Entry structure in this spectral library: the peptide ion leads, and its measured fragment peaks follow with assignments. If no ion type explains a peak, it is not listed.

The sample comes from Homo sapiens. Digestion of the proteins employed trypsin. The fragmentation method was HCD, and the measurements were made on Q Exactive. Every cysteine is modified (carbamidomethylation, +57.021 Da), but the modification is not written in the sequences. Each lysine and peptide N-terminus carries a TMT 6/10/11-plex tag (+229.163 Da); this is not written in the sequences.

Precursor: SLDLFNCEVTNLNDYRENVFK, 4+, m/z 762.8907
120.08=453 imm F|133.04=70 imm C(cam)|136.08=33 imm Y|183.11=41 int VT-H2O|201.12=49 int VT|216.10=61 int TN|230.17=221 intact tag|262.09=43 int CE-CO|
262.12=84 int FN|275.08=63 int NC|290.08=79 int CE|317.20=72 b1|376.28=193 y1|402.29=27 a2|404.12=43 int NCE|430.29=77 b2|
511.30=31 y6++|523.34=266 y2|545.31=999 b3|592.84=527 y7++|622.41=62 y3|630.40=58 a4|650.35=40 y8++|658.40=894 b4|
707.37=140 y9++|736.46=58 y4|777.47=103 a5|805.47=441 b5|812.42=44 y11-NH3++|820.93=123 y11++|862.95=57 y12-NH3++|865.50=57 y5|
871.46=324 y12++|891.51=37 a6|912.48=47 y13-NH3++|919.51=221 b6|920.99=163 y13++|985.51=55 y14++|1004.57=26 y6-NH3|1051.55=29 a7|
1079.54=47 b7|1191.56=47 b8-NH3|1208.58=80 b8
Assignment confidence: very high, 99%

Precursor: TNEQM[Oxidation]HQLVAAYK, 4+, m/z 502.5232
136.08=381 imm Y|230.17=354 intact tag|270.17=52 y2++|376.28=999 y1|445.26=82 b2|539.34=659 y2|574.31=76 b3|610.38=257 y3|
681.41=216 y4|702.36=58 b4
Assignment confidence: very high, 99%

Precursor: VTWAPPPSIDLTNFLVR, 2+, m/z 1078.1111
167.08=30 int PS-H2O|175.12=177 y1|185.09=33 int PS|195.11=39 int PP|230.17=786 intact tag|301.24=441 a1|329.24=659 b1|379.20=32 int PPPS|
387.27=40 y3|395.23=32 int PPSI|402.29=93 a2|412.28=159 b2-H2O|413.20=57 int PSID|430.29=999 b2|474.27=35 int NFLV|492.28=40 int PPPSI|
510.26=117 int PPSID|534.34=61 y4|588.37=437 a3|598.36=212 b3-H2O|607.31=134 int PPPSID|616.37=840 b3|631.36=48 y5-NH3|648.38=40 y5|
659.41=227 a4|686.39=126 y12++|687.40=836 b4|749.43=62 y6|784.46=44 b5|862.52=579 y7|977.54=79 y8|1090.63=33 y9|
1177.66=48 y10|1274.71=188 y11|1354.74=51 y12-NH3|1371.76=223 y12|1450.81=52 y13-H2O|1451.80=112 y13-NH3|1468.82=771 y13|1469.82=817 y13 isotope|
1539.86=145 y14|1540.86=150 y14 isotope|1725.93=60 y15|1726.94=90 y15 isotope|1826.98=77 y16|1827.98=116 y16 isotope
Assignment confidence: very high, 99%